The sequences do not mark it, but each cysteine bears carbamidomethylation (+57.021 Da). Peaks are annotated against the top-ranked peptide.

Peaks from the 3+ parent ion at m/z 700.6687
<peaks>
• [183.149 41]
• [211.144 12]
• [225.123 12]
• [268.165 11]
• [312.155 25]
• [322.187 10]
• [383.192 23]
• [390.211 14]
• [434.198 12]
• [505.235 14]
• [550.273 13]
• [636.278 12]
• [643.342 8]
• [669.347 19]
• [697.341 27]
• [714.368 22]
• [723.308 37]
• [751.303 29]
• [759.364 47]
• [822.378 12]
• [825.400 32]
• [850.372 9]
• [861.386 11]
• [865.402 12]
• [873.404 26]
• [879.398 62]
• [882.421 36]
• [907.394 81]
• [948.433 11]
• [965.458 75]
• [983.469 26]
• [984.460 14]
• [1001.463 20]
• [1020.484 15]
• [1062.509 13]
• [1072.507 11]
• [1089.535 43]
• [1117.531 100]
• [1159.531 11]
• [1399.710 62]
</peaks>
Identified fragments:
y3: 390.211
y4: 505.235
y5: 636.278
y6: 751.303
y7: 850.372
y8: 907.394
y9: 1020.484
y10: 1117.531
b3: 322.187
b6: 550.273
b7: 697.341
b8: 825.400
b9: 882.421
b10: 983.469
b9-NH3: 865.402
b10-H2O: 965.458
b11-H2O: 1062.509
a7: 669.347
internal-PI-CO: 183.149
internal-PI: 211.144
internal-PIG: 268.165
Best match: AIHGGNFQGTPIGVS[Formyl]MDNTR (likely)

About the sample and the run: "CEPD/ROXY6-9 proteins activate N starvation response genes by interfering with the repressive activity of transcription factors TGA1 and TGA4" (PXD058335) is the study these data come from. Source species: Arabidopsis thaliana. Sample conditions: strain: Col-0; material: root; treatment: biotin 150 µM, 1 h; extract: streptavidin pull-down of biotinylated proteins. The digesting enzyme was trypsin. Instrument: Q Exactive HF. Fragment m/z values are singly charged equivalents where a charge could be assigned, and as recorded otherwise.